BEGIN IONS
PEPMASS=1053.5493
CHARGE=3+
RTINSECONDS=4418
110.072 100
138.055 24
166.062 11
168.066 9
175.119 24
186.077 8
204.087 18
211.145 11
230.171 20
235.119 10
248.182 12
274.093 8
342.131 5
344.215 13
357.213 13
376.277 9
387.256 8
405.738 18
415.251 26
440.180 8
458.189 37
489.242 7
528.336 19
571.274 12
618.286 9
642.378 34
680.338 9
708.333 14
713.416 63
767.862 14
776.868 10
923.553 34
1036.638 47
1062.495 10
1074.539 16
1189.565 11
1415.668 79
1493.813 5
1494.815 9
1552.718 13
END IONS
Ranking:
* (tmt)-NAINAPLLPSGTDIHPEDTLLEENAER (prob. 99%)
Modifications: a TMT 6/10/11-plex tag on the N-terminus
Elemental formula: C133[13C]4H221N36[15N]O48
Share of listed intensity explained: 80%
Cleavages seen: 15 of 26
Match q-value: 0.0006
From protein: Parvin, beta (PARVB, I3JQB0)
Position in protein: 48-74
Species: Oreochromis niloticus
Measured neutral mass: 3157.626 Da
Order not shown by the fragments: P6-L7, P9-D13, P16-E17, T19-E22, N24-E26
Annotated peaks: 110.072 H immonium, 175.119 y1+, 211.145 internal-PL, 230.171 cleaved tag, 235.119 internal-HP, 342.131 internal-PED, 344.215 b1+, 387.256 a2+, 415.251 b2+, 458.189 internal-PSGTD, 489.242 y4+, 528.336 b3+, 571.274 internal-PSGTDI, 618.286 y5+, 642.378 b4+, 708.333 y12++, 713.416 b5+, 767.862 y13-H2O++, 776.868 y13++, 923.553 b7+, 1036.638 b8+, 1074.539 y9+, 1189.565 y10+, 1415.668 y12+, 1493.813 b13+, 1494.815 b13+ 13C, 1552.718 y13+

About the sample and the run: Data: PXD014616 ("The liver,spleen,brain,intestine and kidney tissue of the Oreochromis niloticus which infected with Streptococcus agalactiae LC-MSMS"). Organism of origin: Oreochromis niloticus niloticus. Experimental condition: fraction: 5. The proteins had been digested by trypsin. The peptide ions were fragmented by HCD; the mass spectrometer was Q Exactive.